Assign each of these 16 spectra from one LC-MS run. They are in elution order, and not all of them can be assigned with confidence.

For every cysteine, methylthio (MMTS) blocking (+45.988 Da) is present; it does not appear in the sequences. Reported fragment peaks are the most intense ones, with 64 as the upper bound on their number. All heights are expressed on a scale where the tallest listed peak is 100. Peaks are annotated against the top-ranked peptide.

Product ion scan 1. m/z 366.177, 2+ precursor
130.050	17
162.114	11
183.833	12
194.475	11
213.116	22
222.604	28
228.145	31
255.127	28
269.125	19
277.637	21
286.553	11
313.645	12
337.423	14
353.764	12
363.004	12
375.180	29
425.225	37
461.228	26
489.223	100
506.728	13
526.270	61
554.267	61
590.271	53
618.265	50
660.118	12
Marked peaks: -
ID: none found
Observed mass: 730.339 Da

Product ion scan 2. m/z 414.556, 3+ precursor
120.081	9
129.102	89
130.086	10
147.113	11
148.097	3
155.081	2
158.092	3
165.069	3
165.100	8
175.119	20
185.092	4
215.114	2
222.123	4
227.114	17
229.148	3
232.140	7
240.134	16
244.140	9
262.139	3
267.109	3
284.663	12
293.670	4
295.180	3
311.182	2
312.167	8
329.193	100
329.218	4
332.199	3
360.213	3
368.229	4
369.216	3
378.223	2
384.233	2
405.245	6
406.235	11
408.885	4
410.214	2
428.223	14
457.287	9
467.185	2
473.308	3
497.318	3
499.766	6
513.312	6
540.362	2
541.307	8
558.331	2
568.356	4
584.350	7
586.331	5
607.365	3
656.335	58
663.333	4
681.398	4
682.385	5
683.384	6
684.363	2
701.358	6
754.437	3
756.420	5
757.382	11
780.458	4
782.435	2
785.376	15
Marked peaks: -
ID: not identified
Observed mass: 1240.646 Da

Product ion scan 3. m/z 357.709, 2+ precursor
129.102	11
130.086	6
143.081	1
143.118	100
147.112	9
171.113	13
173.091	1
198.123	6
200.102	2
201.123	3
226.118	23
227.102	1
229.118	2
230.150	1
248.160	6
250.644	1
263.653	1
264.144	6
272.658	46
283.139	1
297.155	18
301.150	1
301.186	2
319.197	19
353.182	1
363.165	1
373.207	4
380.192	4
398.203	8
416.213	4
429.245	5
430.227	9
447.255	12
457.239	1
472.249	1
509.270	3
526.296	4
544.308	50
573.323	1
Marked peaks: y1 +K at 147.112, y2 +T at 248.160, y3 +A at 319.197, y4 +Q at 447.255, y5 +P at 544.308, y5++ at 272.658, b2 +GL at 171.113, y1-H2O at 129.102, y1-NH3 at 130.086, y2-H2O at 230.150, y3-H2O at 301.186, y4-H2O at 429.245, y4-NH3 at 430.227, y5-H2O at 526.296, y5-H2O++ at 263.653, y5-NH3++ at 264.144, a2 at 143.118, internal AT at 173.091, internal PQ-CO at 198.123, internal QA at 200.102, internal PQ at 226.118, internal QAT-H2O at 283.139, internal PQA at 297.155, internal QAT at 301.150, internal PQAT at 398.203
ID: GLPQATK (confidence 90%)
Observed mass: 713.403 Da

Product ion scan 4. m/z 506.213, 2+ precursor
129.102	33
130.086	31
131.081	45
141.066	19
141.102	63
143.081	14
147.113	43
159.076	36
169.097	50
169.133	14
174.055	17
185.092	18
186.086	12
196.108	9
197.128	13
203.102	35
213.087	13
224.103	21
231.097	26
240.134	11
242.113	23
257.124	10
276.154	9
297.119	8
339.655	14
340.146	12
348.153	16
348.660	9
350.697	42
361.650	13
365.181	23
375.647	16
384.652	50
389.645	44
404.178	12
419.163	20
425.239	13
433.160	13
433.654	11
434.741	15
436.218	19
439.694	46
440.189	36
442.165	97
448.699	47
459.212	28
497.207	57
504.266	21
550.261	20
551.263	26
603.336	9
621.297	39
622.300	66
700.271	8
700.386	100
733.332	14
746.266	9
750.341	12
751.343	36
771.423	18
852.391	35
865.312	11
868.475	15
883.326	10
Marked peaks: -
ID: unidentified
Observed mass: 1010.411 Da

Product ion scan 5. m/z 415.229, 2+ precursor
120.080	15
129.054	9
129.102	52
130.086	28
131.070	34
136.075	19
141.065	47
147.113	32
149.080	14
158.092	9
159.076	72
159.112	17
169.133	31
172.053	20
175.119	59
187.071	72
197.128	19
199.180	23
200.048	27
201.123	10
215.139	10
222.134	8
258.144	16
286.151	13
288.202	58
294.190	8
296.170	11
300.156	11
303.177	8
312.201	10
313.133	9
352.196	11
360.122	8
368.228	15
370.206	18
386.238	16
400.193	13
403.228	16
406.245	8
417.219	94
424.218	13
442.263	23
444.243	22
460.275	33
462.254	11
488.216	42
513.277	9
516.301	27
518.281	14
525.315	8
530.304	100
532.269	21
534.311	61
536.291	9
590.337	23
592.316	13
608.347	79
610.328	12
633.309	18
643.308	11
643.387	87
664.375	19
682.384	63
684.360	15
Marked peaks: y1 +R at 175.119, y2 +Q at 303.177, y3 +N at 417.219, y4 +I at 530.304, y5 +L at 643.387, b2 +GE at 187.071, b3 +L at 300.156, y1-NH3 at 158.092, y2-NH3 at 286.151, y3-NH3 at 400.193, y4-NH3 at 513.277, a2 at 159.076
ID: GELINQR (confidence 40%); or GELLNQR (confidence 40%)
Observed mass: 828.443 Da

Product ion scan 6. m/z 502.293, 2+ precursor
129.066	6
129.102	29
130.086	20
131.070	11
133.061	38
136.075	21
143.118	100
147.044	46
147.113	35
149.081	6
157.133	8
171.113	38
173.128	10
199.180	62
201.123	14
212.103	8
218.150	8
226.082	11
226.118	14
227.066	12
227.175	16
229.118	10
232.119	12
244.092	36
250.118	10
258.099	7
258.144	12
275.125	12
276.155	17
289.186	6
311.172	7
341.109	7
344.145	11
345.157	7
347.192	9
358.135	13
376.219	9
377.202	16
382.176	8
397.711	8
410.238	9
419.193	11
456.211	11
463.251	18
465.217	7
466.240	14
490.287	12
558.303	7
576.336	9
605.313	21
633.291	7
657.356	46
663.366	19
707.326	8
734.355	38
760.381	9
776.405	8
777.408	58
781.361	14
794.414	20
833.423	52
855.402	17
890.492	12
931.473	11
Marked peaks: y1 +K at 147.113, y2 +A at 218.150, y3 +A at 289.186, y4 +S at 376.219, y5 +S at 463.251, y6 +L at 576.336, y7 +S at 663.366, y8 +N at 777.408, y9 +L at 890.492, b2 +LL at 227.175, y1-H2O at 129.102, y1-NH3 at 130.086, y2-NH3 at 201.123, y8-NH3 at 760.381, b4-H2O at 410.238, a2 at 199.180
ID: LLNSLSSAAK (confidence 99%)
Observed mass: 1002.571 Da

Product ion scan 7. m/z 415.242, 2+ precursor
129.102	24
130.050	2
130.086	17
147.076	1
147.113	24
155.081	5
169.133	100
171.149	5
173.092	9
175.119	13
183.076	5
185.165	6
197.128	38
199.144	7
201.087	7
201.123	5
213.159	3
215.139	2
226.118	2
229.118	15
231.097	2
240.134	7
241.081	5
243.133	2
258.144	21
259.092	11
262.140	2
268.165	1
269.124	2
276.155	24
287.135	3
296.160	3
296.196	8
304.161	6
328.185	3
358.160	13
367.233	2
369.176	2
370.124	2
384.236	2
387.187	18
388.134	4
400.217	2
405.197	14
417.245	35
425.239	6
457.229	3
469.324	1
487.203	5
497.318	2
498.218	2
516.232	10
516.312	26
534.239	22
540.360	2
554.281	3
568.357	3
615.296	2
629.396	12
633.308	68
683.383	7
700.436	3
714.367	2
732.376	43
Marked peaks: y1 +R at 175.119, y2 +E at 304.161, y3 +L at 417.245, y4 +V at 516.312, y5 +L at 629.396, y6 +A at 700.436, b2 +EA at 201.087, y2-NH3 at 287.135, y3-NH3 at 400.217, b2-H2O at 183.076, b3-H2O at 296.160, a2 at 173.092
ID: EALVLER (confidence 95%)
Observed mass: 828.469 Da

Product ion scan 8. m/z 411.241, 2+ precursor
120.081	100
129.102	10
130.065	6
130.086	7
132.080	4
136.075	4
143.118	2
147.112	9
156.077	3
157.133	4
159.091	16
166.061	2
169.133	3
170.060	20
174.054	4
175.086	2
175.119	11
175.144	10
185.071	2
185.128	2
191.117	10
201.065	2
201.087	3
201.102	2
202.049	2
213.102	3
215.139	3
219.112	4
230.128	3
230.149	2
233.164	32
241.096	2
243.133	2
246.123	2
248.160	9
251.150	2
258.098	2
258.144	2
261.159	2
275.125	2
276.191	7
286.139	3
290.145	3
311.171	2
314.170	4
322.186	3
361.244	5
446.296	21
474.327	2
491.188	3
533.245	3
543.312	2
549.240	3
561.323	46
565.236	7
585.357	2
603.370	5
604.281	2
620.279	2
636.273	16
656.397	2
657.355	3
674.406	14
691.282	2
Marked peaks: y1 +K at 147.112, y2 +T at 248.160, y3 +L at 361.244, y4 +I at 474.327, y5 +E at 603.370, y6 +A at 674.406, b2 +FA at 219.112, y1-H2O at 129.102, y1-NH3 at 130.086, y2-H2O at 230.149, y5-H2O at 585.357, y6-H2O at 656.397, b2-H2O at 201.102, b6-H2O at 657.355, a2 at 191.117, internal AEI at 314.170, imm F at 120.081
ID: FAEILTK (confidence 90%)
Observed mass: 820.467 Da

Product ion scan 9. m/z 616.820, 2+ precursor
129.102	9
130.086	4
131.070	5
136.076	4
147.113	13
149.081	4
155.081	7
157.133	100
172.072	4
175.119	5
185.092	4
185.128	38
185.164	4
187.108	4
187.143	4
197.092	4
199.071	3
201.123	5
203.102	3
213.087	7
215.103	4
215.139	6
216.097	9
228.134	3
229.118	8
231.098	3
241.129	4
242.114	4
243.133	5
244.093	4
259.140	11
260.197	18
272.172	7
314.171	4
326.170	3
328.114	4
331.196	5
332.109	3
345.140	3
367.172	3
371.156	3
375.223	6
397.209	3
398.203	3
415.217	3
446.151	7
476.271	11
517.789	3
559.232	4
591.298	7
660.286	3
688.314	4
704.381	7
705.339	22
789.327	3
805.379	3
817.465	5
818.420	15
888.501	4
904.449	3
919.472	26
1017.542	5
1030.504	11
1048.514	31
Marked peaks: y1 +K at 147.113, y2 +L at 260.197, y3 +D at 375.223, y4 +T at 476.271, y5 +D at 591.298, y6 +N at 705.339, y7 +L at 818.420, y8 +T at 919.472, y9 +E at 1048.514, b2 +AI at 185.128, b3 +E at 314.171, b4 +T at 415.217, y1-H2O at 129.102, y1-NH3 at 130.086, y6-NH3 at 688.314, y9-H2O at 1030.504, b4-H2O at 397.209, a2 at 157.133, internal TL-CO at 187.143, internal DL-CO at 201.123, internal ET-CO at 203.102, internal ET-H2O at 213.087, internal TL at 215.139, internal LN at 228.134, internal DL at 229.118, internal ET at 231.098, internal IE at 243.133, internal DTD at 332.109, internal NDTD at 446.151
ID: AIETLNDTDLK (confidence 99%)
Observed mass: 1231.625 Da

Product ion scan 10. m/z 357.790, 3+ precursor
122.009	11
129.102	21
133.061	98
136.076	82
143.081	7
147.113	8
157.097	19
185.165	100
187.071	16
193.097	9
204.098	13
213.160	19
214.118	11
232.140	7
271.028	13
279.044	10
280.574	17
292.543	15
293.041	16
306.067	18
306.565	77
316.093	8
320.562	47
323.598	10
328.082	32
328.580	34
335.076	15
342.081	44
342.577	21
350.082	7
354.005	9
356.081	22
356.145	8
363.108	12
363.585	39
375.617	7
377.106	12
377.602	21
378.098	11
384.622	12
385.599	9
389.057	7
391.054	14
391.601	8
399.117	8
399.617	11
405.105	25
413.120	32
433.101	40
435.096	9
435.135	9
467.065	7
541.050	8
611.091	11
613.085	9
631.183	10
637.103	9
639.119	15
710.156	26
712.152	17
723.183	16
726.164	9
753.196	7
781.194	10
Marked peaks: -
ID: unassigned
Observed mass: 1070.348 Da

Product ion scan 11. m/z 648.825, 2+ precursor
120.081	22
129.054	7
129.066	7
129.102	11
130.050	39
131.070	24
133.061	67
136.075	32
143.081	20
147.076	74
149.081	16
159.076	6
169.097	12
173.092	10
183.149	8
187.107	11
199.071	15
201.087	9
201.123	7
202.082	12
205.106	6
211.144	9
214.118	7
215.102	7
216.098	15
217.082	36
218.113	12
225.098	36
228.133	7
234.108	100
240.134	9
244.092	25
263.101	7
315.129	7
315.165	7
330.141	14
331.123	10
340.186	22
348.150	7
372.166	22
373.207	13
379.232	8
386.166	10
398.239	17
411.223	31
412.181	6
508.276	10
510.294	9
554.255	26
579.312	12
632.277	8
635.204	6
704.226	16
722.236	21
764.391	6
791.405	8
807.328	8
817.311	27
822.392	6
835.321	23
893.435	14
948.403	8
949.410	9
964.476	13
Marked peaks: y1 +N at 133.061, y2 +T at 234.108, b2 +AA at 143.081, b3 +A at 214.118, b5 +GD at 386.166, b7 +PA at 554.255, b9 +PL at 764.391, b10 +E at 893.435, b11 +A at 964.476, y2-H2O at 216.098, y2-NH3 at 217.082, y3-H2O at 315.165, internal AGD at 244.092, internal AAGD at 315.129, internal PLE at 340.186, internal PAPL at 379.232, internal APLE at 411.223, internal PAPLE at 508.276, internal PLEAV at 510.294, internal PAPLEA at 579.312
ID: AAAGDPAPLEAVTN (confidence 99%)
Observed mass: 1295.635 Da

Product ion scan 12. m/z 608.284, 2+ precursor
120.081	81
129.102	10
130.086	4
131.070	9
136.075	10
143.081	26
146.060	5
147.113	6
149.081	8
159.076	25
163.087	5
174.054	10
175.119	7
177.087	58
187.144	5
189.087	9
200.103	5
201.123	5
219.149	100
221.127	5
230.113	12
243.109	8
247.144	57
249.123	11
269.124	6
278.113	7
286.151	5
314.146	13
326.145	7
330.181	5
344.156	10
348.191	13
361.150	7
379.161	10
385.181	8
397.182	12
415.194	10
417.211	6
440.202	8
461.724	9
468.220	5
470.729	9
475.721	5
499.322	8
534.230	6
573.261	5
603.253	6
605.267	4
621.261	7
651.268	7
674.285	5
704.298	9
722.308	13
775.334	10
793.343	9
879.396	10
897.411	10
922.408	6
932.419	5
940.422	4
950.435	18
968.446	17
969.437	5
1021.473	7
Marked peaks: -
ID: no confident match
Observed mass: 1214.553 Da

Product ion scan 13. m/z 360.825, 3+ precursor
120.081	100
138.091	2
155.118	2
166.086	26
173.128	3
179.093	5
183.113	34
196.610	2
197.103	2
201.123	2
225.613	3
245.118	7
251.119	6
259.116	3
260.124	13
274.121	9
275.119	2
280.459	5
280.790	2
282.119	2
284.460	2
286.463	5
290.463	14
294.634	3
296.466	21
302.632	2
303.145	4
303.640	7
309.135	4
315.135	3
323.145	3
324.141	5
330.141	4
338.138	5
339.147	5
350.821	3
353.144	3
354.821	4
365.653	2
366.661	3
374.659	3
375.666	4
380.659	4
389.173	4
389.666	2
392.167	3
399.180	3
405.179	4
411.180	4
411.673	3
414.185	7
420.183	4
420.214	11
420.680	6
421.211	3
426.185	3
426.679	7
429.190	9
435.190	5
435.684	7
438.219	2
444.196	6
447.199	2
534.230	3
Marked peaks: -
ID: no confident match
Observed mass: 1079.453 Da

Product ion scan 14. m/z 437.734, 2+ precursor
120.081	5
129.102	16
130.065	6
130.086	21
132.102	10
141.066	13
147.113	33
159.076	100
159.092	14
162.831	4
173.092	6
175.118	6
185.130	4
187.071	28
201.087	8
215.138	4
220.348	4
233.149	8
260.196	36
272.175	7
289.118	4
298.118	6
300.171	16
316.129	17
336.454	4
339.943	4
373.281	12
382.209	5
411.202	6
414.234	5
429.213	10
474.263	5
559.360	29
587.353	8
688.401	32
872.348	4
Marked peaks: y1 +K at 147.113, y2 +L at 260.196, y3 +L at 373.281, y4 +W at 559.360, y5 +E at 688.401, b2 +DA at 187.071, y1-H2O at 129.102, y1-NH3 at 130.086, a2 at 159.076, internal AE-CO at 173.092, internal AE at 201.087, internal WL-CO at 272.175, internal EW-H2O at 298.118, internal WL at 300.171, internal EW at 316.129, internal EWL-H2O at 411.202, internal EWL at 429.213, imm W at 159.092
ID: DAEWLLK (confidence 90%)
Observed mass: 873.453 Da

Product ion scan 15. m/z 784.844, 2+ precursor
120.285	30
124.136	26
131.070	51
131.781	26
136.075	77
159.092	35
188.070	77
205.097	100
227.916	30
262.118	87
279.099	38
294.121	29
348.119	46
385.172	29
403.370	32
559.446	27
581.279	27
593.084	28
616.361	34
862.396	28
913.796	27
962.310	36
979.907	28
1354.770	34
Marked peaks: -
ID: no peptide assigned
Observed mass: 1567.673 Da

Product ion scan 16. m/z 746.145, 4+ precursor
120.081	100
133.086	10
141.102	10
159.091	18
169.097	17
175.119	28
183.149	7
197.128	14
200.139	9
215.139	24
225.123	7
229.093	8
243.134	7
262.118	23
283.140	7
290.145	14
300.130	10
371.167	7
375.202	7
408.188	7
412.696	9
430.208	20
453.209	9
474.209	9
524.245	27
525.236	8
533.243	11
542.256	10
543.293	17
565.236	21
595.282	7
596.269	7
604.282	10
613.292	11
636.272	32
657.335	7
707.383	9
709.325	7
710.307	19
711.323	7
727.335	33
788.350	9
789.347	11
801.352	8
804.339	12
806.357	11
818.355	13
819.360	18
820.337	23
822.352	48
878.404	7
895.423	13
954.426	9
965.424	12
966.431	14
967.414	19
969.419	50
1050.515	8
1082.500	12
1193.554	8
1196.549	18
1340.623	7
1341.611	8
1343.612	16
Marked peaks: -
ID: not identified
Observed mass: 2980.551 Da

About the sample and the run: Organism(s): Marchantia polymorpha. The proteins were cleaved with trypsin. Instrument: Orbitrap Exploris 480; fragmentation: HCD.